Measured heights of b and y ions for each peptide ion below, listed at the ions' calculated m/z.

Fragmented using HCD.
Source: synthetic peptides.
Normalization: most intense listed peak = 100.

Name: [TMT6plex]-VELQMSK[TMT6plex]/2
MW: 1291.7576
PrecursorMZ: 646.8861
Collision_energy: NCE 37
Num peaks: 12
329.239 58 b1+
376.276 74 y1+
458.281 100 b2+
463.308 45 y2+
571.365 46 b3+
594.348 45 y3+
699.424 62 b4+
722.407 36 y4+
830.464 22 b5+
835.491 35 y5+
917.496 16 b6+
964.534 58 y6+

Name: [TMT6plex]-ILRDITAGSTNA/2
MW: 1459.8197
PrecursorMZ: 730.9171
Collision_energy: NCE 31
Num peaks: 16
204.098 17 y2+
305.146 4 y3+
343.254 16 b1+
471.303 5 b6++
506.821 6 b7++
520.236 4 y6+
535.332 8 b8++
578.848 12 b9++
686.393 100 b11++
727.466 14 b4+
941.598 5 b6+
1012.635 6 b7+
1069.657 4 b8+
1118.580 6 y11+
1156.689 7 b9+
1257.736 6 b10+

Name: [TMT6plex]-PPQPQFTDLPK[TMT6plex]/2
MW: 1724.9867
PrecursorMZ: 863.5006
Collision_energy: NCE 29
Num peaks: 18
327.223 7 b1+
376.276 21 y1+
424.276 2 b2+
473.328 100 y2+
552.334 63 b3+
586.413 98 y3+
587.837 2 y8++
649.387 2 b4+
701.440 6 y4+
777.446 8 b5+
802.487 8 y5+
924.514 6 b6+
949.556 5 y6+
1025.562 3 b7+
1140.589 53 b8+
1174.667 24 y8+
1253.673 17 b9+
1399.778 9 y10+

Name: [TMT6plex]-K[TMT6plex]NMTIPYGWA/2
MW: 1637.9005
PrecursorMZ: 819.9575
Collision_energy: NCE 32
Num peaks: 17
276.134 9 y2+
333.156 4 y3+
496.219 3 y4+
523.825 100 b5++
572.352 11 b6++
587.428 6 b1+
593.272 28 y5+
653.883 23 b7++
682.394 32 b8++
701.471 4 b2+
706.356 2 y6+
775.434 4 b9++
832.512 7 b3+
933.559 31 b4+
1046.643 33 b5+
1306.759 3 b7+
1363.781 5 b8+

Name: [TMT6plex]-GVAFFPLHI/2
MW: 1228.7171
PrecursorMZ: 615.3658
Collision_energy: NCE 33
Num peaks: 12
269.161 100 y2+
287.192 1 b1+
382.245 3 y3+
386.260 6 b2+
457.297 11 b3+
479.298 17 y4+
549.819 26 b8++
604.366 44 b4+
626.366 3 y5+
751.434 85 b5+
848.487 10 b6+
961.571 75 b7+

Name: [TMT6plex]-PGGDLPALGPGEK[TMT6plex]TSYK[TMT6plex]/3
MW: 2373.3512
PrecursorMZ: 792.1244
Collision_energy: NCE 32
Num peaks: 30
376.276 32 y1+
384.244 6 b2+
441.266 5 b3+
539.339 10 y2+
542.842 11 y5++
556.293 100 b4+
607.363 3 y6++
626.371 15 y3+
635.874 1 y7++
669.377 38 b5+
684.400 15 y8++
712.911 16 y9++
727.419 15 y4+
766.430 9 b6+
769.453 6 y10++
804.972 2 y11++
824.477 3 b13++
837.467 25 b7+
853.498 17 y12++
875.001 1 b14++
910.040 7 y13++
950.551 14 b8+
1007.572 11 b9+
1024.575 2 y16++
1084.677 5 y5+
1290.689 3 b12+
1367.793 7 y8+
1424.815 11 y9+
1537.899 3 y10+
1705.989 3 y12+

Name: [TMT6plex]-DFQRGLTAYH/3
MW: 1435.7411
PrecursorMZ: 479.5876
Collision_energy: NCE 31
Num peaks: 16
156.077 100 y1+
319.140 7 y2+
345.197 10 b1+
388.716 5 b4++
409.219 1 y7++
417.227 1 b5++
473.769 1 b6++
491.225 2 y4+
492.266 2 b2+
524.293 15 b7++
559.811 49 b8++
604.309 1 y5+
620.324 4 b3+
641.343 58 b9++
661.330 2 y6+
1118.616 2 b8+

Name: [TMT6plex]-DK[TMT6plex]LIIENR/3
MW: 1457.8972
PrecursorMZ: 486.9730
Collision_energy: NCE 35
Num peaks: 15
175.119 43 y1+
289.162 100 y2+
345.197 23 b1+
351.731 25 b2++
408.273 50 b3++
418.204 5 y3+
464.815 100 b4++
521.357 65 b5++
531.289 18 y4+
557.861 35 y7++
585.879 95 b6++
642.900 35 b7++
644.373 24 y5+
757.457 9 y6+
928.623 4 b4+

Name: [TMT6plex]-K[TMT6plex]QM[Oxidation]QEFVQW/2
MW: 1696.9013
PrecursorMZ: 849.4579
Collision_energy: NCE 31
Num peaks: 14
205.097 4 y1+
333.156 15 y2+
432.224 2 y3+
495.794 7 b4++
560.315 52 b5++
587.428 12 b1+
633.849 100 b6++
683.384 76 b7++
747.413 65 b8++
862.522 2 b3+
990.581 3 b4+
1119.623 10 b5+
1266.692 14 b6+
1365.760 14 b7+

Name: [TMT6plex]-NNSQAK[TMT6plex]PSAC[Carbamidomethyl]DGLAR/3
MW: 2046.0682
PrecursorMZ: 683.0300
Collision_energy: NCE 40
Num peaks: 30
175.119 42 y1+
246.156 5 y2+
344.213 16 b1+
359.240 1 y3+
416.262 100 y4+
458.256 12 b2+
531.289 5 y5+
545.288 13 b3+
551.324 44 b6++
599.851 1 b7++
643.367 6 b8++
652.353 5 y10++
673.347 22 b4+
678.885 4 b9++
687.872 3 y11++
691.319 5 y6+
744.384 21 b5+
751.901 2 y12++
758.901 3 b10++
762.356 6 y7+
795.417 4 y13++
816.414 24 b11++
844.925 18 b12++
849.388 6 y8+
852.438 3 y14++
901.467 5 b13++
946.441 68 y9+
1101.642 3 b6+
1303.699 2 y10+
1374.736 2 y11+

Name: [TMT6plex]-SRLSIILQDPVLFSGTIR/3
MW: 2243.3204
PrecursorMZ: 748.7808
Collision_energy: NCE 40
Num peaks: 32
175.119 23 y1+
237.155 5 b2++
288.203 4 y2+
317.202 1 b1+
337.213 13 b4++
389.251 1 y3+
393.755 16 b5++
446.272 6 y4+
450.297 32 b6++
473.303 2 b2+
506.839 21 b7++
533.304 17 y5+
570.869 19 b8++
586.387 1 b3+
628.382 81 b9++
673.419 5 b4+
676.909 10 b10++
680.373 33 y6+
726.443 10 b11++
782.985 4 b12++
786.503 17 b5+
793.457 45 y7+
856.519 1 b13++
892.525 16 y8+
899.588 20 b6+
989.578 100 y9+
1012.672 13 b7+
1104.605 13 y10+
1140.730 5 b8+
1232.663 6 y11+
1255.757 23 b9+
1345.747 3 y12+

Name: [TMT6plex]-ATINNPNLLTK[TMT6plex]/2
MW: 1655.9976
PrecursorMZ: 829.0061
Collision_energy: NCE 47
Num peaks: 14
301.207 83 b1+
376.276 38 y1+
402.255 100 b2+
477.323 34 y2+
515.339 31 b3+
590.407 17 y3+
628.382 5 y9++
629.382 46 b4+
703.492 8 y4+
743.425 31 b5+
817.534 3 y5+
840.478 4 b6+
914.587 8 y6+
954.521 6 b7+